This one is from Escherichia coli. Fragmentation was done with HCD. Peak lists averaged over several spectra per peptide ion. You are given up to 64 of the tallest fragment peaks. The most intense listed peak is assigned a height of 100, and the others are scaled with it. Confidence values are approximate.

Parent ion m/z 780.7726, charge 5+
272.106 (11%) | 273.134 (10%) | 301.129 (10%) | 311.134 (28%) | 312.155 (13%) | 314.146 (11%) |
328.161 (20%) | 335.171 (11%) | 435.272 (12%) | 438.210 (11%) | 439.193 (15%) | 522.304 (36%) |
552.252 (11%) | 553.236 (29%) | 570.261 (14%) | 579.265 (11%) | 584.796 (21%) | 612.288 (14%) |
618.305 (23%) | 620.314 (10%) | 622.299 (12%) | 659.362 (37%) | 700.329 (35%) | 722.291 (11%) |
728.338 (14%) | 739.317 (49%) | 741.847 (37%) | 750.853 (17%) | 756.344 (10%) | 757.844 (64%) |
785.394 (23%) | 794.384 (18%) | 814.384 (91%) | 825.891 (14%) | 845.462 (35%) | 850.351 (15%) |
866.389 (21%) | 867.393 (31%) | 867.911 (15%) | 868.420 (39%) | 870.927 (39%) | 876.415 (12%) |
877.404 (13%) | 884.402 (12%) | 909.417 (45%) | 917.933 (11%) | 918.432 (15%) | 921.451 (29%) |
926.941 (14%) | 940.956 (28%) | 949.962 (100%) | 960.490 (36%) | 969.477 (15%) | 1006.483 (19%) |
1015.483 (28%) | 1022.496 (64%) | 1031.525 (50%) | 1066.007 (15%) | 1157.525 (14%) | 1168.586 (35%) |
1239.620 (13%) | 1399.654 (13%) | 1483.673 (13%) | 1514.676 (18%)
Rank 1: QQAQNWQPGHPLDPATTMGTLIDC[+57.0215]AHADSVHSFIR
Probability: 99%
PTMs: carbamidomethylation on C24; Elemental formula: C168H255N51O53S2; Calculated mass: 3898.8268 Da; From protein: NADP/NAD-dependent aldehyde dehydrogenase PuuC (puuC, P23883); Order not fixed by the main ion series: Q1-A3, Q4-N5, P8-D13, P14-T16, S29-V30, F33-R35
Fragment matches: {"435.272": "y3 +FIR", "522.304": "y4 +S", "659.362": "y5 +H", "845.462": "y7 +SV", "960.490": "y8 +D", "1031.525": "y9 +A", "1168.586": "y10 +H", "584.796": "y10^2+", "1239.620": "y11 +A", "620.314": "y11^2+", "1399.654": "y12 +C[+57.0215]", "700.329": "y12^2+", "1514.676": "y13 +D", "757.844": "y13^2+", "814.384": "y14^2+ +I", "870.927": "y15^2+ +L", "921.451": "y16^2+ +T", "949.962": "y17^2+ +G", "1015.483": "y18^2+ +M", "1066.007": "y19^2+ +T", "328.161": "b3 +QQA", "570.261": "b5 +QN", "756.344": "b6 +W", "884.402": "b7 +Q", "750.853": "b13^2+", "940.956": "y17-H2O^2+", "1006.483": "y18-H2O^2+", "311.134": "b3-NH3", "438.210": "b4-H2O", "439.193": "b4-NH3", "552.252": "b5-H2O", "553.236": "b5-NH3", "739.317": "b6-NH3", "866.389": "b7-H2O", "1157.525": "b10-H2O", "579.265": "b10-H2O^2+", "1483.673": "b13-NH3", "741.847": "b13-H2O^2+", "825.891": "b15-H2O^2+", "876.415": "b16-H2O^2+", "926.941": "b17-H2O^2+", "728.338": "a6", "273.134": "int(NW-CO)", "301.129": "int(NW)", "314.146": "int(AQN)"}